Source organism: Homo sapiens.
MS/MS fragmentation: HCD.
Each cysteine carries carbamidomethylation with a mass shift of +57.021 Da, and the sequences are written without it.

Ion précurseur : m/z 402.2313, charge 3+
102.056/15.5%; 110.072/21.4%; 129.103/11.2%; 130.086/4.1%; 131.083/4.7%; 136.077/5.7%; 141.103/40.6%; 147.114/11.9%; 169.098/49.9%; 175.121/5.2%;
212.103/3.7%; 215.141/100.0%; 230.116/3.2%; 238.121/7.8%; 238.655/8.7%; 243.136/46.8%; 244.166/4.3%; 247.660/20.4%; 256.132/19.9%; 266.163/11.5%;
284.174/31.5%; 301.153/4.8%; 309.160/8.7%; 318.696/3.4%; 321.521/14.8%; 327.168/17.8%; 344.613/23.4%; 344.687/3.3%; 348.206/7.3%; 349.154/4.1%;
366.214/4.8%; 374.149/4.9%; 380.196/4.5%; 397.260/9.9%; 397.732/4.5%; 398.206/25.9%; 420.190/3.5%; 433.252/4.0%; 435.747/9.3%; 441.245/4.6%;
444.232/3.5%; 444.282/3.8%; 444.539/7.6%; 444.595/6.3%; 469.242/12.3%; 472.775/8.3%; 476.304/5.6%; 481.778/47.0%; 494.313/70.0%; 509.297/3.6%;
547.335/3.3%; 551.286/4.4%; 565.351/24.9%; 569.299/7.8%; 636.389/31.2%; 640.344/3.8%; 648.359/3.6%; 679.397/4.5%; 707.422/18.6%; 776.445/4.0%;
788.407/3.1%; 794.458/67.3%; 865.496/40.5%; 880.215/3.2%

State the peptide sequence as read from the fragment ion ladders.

Precursor neutral mass is 1203.672 Da (m/z 402.2313, charge state 3+).

y ions in order from the C-terminus, measured from water plus a proton (19.018):
y1 147.114: +128.096 = K
y2 284.174: +137.060 = H
y3 397.260: +113.086 = L/I
y4 494.313: +97.053 = P
y5 565.351: +71.038 = A
y6 636.389: +71.038 = A
y7 707.422: +71.033 = A
y8 794.458: +87.036 = S
y9 865.496: +71.038 = A
What remains between the final y ion and the whole peptide (MH+)? 339.18 = a stretch that the mass alone does not identify

The b ladder begins at 1.007 (a proton) and is read from the N-terminus:
b2 243.136: +242.129 = perhaps E + L/I, or K + N (order unknown)
b(n) 569.299: +326.163 = a stretch that the mass alone does not identify

Given the precursor mass, the b ion at 243.136 and the y ion at 865.496 break bonds that are 97.05 apart: P

So far the sequence reads [gap 242.129]PASAAAPLHK, with masses in place of the unread parts. Leu and Ile weigh the same, so both are written L.

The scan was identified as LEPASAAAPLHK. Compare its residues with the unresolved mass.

242.129: LE, 242.127 by calculation
Peptide mass: 1203.661 Da (calculated).

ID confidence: 99%
Explained peaks:
215.14	a2
494.31	y4
794.46	y8
169.10	int PA
481.78	y10^2+
243.14	b2
141.10	int PA-CO
865.50	y9
284.17	y2
636.39	y6
398.21	int PASAA
565.35	y5
110.07	imm(H)
247.66	y4^2+
256.13	int PAS
707.42	y7
327.17	int PASA
102.06	imm(E)
321.52	y10^3+
469.24	int PASAAA
147.11	y1
266.16	y2-H2O
129.10	y1-H2O
397.26	y3
472.78	y10-H2O^2+
569.30	b6
238.12	int PAS-H2O
348.21	int PLH
476.30	y4-H2O
301.15	int ASAA
397.73	y8^2+
551.29	b6-H2O
130.09	y1-NH3
433.25	y9^2+
776.45	y8-H2O
212.10	int ASA-H2O
318.70	y6^2+
230.12	int ASA